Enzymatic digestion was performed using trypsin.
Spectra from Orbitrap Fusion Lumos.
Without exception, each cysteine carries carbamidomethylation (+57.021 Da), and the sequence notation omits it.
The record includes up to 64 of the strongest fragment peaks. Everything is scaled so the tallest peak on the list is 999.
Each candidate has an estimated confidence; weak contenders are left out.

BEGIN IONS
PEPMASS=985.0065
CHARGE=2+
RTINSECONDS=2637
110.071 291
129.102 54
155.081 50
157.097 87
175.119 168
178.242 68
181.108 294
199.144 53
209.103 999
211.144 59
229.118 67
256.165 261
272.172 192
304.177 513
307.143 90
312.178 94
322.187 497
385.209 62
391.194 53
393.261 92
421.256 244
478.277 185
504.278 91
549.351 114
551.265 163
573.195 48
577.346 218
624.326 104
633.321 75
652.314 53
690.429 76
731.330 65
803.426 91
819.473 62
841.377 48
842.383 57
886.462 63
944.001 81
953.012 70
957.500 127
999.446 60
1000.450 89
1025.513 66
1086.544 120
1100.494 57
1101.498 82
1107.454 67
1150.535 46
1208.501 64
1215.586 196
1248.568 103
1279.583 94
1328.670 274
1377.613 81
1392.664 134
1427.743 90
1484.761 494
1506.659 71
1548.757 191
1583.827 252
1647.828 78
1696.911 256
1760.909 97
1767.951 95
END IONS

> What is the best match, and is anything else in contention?
1) HALVGVIEEAM(ox)GIELSER (confidence 0.99)

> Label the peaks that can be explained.
110.071 immonium H
129.102 int VG-CO
157.097 int VG
175.119 y1
181.108 a2
209.103 b2
256.165 int VGV
304.177 b3-H2O
322.187 b3
391.194 y3
393.261 a4
421.256 b4
478.277 b5
504.278 y4
549.351 a6
577.346 b6
633.321 y5
690.429 b7
803.426 y7
819.473 b8
886.462 y8-CH4SO
953.012 p-CH4SO++
957.500 y9-CH4SO
1086.544 y10-CH4SO
1150.535 y10
1215.586 y11-CH4SO
1279.583 y11
1328.670 y12-CH4SO
1392.664 y12
1427.743 y13-CH4SO
1484.761 y14-CH4SO
1548.757 y14
1583.827 y15-CH4SO
1647.828 y15
1696.911 y16-CH4SO
1760.909 y16
1767.951 y17-CH4SO